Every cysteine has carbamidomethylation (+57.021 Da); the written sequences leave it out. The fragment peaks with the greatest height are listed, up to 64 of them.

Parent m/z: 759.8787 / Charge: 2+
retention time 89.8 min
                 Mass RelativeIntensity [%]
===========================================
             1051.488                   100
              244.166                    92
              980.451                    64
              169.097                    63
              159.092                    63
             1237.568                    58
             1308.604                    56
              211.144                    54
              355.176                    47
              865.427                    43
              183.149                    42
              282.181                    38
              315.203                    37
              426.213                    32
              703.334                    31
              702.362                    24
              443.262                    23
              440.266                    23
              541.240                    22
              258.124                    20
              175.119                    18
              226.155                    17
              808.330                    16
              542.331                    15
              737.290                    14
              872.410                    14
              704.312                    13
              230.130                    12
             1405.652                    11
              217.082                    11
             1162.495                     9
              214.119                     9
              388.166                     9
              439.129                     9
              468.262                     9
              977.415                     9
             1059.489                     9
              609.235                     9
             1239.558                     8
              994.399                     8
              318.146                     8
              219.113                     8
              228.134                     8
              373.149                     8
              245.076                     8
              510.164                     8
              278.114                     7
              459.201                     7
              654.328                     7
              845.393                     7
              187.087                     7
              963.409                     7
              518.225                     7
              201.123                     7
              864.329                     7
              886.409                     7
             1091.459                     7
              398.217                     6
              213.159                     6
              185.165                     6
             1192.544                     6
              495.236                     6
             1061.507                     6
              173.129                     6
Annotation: 244.166 = y2+ +PK | 315.203 = y3+ +A | 443.262 = y4+ +Q | 542.331 = y5+ +V | 702.362 = y6+ +C | 865.427 = y7+ +Y | 980.451 = y8+ +N[+0.9840] | 1051.488 = y9+ +A | 1237.568 = y10+ +W | 1308.604 = y11+ +A | 1405.652 = y12+ +P | 703.334 = y12++ | 211.144 = b2+ +IP | 282.181 = b3+ +A | 468.262 = b4+ +W | 654.328 = b6+ +AN[+0.9840] | 977.415 = b8+ +YC | 226.155 = y2-H2O+ | 183.149 = a2+ | 440.266 = a4+ | 169.097 = int(PA) | 228.134 = int(VQ) | 230.130 = int(AW-CO) | 258.124 = int(AW) | 355.176 = int(PAW) | 373.149 = int(WAN[+0.9840]) | 388.166 = int(CVQ) | 426.213 = int(PAWA) | 439.129 = int(N[+0.9840]YC) | 459.201 = int(CVQA) | 510.164 = int(AN[+0.9840]YC) | 541.240 = int(PAWAN[+0.9840]) | 159.092 = imm(W)
Assignment: IPAWAN[+0.9840]YCVQAPK
Estimated confidence: 99%
Monoisotopic mass: 1517.7337 Da
Error: +6.0 ppm
Bonds covered: 11 of 12
Residues the ladder does not order: P12-K13

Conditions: Enzymatic digestion was performed using trypsin. Measured on Q Exactive.